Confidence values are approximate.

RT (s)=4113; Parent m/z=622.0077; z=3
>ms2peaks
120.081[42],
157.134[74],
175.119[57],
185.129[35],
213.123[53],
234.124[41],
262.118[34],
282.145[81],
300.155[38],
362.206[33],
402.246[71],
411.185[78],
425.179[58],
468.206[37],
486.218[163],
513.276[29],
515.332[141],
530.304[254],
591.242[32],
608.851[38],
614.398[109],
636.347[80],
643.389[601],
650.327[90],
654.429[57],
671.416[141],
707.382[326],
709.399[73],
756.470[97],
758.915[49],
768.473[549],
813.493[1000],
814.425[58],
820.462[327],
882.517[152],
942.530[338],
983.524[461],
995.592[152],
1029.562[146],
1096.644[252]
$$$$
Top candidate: ALFDPSHTLNPGVILNR [high]
Modifications: none
Monoisotopic mass: 1863.0003 Da
Precursor mass error: +0.5 ppm
Intensity explained: 30%
Precursor neutral mass: 1863.001 Da
What each peak is:
175.12  y1
402.25  y3
515.33  y4
614.40  y5
671.42  y6
768.47  y7
882.52  y8
995.59  y9
1096.64  y10
709.40  y13 2+
185.13  b2
157.13  a2
650.33  internal PSHTLN
120.08  imm F

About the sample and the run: The sample is from Chlamydomonas reinhardtii. Conditions of this sample: material: cells, membrane-enriched pellet; treatment: UV-B; time: 16 h; medium: High Salt Medium. The proteins had been digested by trypsin. Acquisition was done on Q Exactive HF.